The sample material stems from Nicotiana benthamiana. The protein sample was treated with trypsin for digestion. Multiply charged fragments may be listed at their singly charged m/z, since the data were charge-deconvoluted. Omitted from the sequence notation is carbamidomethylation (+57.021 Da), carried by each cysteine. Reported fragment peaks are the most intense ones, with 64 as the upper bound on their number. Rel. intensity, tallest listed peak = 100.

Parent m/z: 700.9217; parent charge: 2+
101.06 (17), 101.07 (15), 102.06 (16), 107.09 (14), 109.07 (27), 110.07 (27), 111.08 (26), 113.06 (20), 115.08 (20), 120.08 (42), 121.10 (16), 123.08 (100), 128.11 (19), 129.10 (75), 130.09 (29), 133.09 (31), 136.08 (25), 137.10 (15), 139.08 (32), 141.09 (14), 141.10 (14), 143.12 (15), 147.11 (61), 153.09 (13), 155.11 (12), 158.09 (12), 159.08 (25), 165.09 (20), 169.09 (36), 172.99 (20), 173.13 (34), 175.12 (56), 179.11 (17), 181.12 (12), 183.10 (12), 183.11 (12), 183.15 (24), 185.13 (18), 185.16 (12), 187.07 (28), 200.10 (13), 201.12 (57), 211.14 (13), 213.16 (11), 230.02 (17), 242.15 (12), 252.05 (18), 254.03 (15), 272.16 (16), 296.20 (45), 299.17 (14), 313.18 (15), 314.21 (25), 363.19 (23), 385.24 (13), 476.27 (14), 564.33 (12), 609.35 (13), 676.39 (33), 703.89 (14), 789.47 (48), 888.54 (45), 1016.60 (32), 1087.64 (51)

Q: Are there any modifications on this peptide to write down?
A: Yes; deamidation on Q12.

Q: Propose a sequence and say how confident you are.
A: LSIAQVLTVISQ(deam)K
Chance of being right: 98%

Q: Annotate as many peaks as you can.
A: y_1 147.11, y_3 363.19, y_4 476.27, y_6 676.39, y_7 789.47, y_8 888.54, y_9 1016.60, y_10 1087.64, b_2 201.12, b_3 314.21, b_4 385.24, y_1-18 129.10, y_1-17 130.09, b_2-18 183.11, b_3-18 296.20, a_2 173.13, internal SIA 272.16, internal AQV 299.17, internal IAQ 313.18, imm(Q) 101.07

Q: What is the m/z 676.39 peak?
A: Identity of m/z 676.39: y_6 - the last 6 residues (TVISQK), charge 1+.